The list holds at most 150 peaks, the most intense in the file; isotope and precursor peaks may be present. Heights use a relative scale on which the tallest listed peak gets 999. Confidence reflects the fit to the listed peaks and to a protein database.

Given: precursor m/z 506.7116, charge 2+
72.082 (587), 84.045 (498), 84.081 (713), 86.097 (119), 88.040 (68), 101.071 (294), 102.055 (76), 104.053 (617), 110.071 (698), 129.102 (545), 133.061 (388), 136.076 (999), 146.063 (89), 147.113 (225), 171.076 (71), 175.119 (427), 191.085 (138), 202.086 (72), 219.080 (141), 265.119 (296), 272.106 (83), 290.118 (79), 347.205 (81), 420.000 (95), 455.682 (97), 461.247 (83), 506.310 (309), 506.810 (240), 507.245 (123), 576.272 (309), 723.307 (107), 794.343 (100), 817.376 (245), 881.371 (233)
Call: MSAM[Oxidation]DNATR
Confidence: high
Next best: none
Mods: oxidation on M4
Error: -2.7 ppm
Cleavages seen: 7 of 8
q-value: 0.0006
Stretches of unproven order: A7-T8
Peak annotations:
D immonium 88.040
M immonium 104.053
y1 175.119
a2 191.085
b2 219.080
b3-H2O 272.106
b3 290.118
y3 347.205
y4 461.247
y5 576.272
y6 723.307
y7 794.343
y8-CH4SO 817.376
y8 881.371

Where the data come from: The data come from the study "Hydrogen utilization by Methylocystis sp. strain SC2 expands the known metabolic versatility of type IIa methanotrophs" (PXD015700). The sample originates from Methylocystis hydrogenophila. Conditions of this sample: strain: SC2; material: cells. Cleavage enzyme: trypsin. Acquisition instrument: Q Exactive.